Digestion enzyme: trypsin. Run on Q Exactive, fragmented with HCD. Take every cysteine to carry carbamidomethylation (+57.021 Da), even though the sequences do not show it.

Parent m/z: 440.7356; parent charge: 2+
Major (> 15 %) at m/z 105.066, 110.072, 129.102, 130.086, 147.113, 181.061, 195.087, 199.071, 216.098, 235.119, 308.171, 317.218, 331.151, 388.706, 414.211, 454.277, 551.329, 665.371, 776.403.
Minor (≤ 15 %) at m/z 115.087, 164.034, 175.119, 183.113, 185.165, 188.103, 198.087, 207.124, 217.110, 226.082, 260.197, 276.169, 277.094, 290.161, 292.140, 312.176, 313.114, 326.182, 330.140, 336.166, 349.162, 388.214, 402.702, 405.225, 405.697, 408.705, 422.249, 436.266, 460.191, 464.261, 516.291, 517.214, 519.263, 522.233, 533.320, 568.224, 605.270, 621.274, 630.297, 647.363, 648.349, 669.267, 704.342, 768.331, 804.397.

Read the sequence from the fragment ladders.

Precursor m/z = 440.7356, charge = 2+, neutral mass = 879.457 Da.

y ladder, starting at 19.018 for water plus a proton, read from the C-terminus:
y1 147.113: +128.095 = K
y2 260.197: +113.084 = L/I
y3 317.218: +57.021 = G
y4 454.277: +137.059 = H
y5 551.329: +97.052 = P
y6 665.371: +114.042 = N
End of the y ladder to MH+: 215.09 = a mass that would fit N + T, or Q + S

b series (read from the N-terminus; start 1.007, a proton):
b2 216.098: +215.091 = a mass that would fit N + T, or Q + S
b3 330.140: +114.042 = N
b(n) 621.274: +291.134 = a mass that would fit Q + Y
Final b -> MH+ less water: 241.18 = a mass that would fit K + L/I

The steps fix [gap 215.091]NPHGLK, where a mass stands for residues that they leave open. Each L may be isoleucine.

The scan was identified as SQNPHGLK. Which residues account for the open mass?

215.091: SQ, 215.091 by calculation
Total: 879.456 Da calculated, 879.457 Da from the precursor.

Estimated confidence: 0.99
Fragment annotation: 110.072 is H immonium, 129.102 is y1-18, 130.086 is y1-17, 147.113 is y1, 188.103 is a2, 195.087 is internal HG, 198.087 is b2-18, 199.071 is b2-17, 207.124 is internal PH-28, 216.098 is b2, 235.119 is internal PH, 260.197 is y2, 276.169 is y5^2, 292.140 is internal PHG, 308.171 is internal HGL, 313.114 is b3-17, 317.218 is y3, 330.140 is b3, 349.162 is internal NPH, 388.706 is y7-17^2, 405.225 is internal PHGL, 436.266 is y4-18, 454.277 is y4, 551.329 is y5, 621.274 is b6, 648.349 is y6-17, 665.371 is y6, 776.403 is y7-17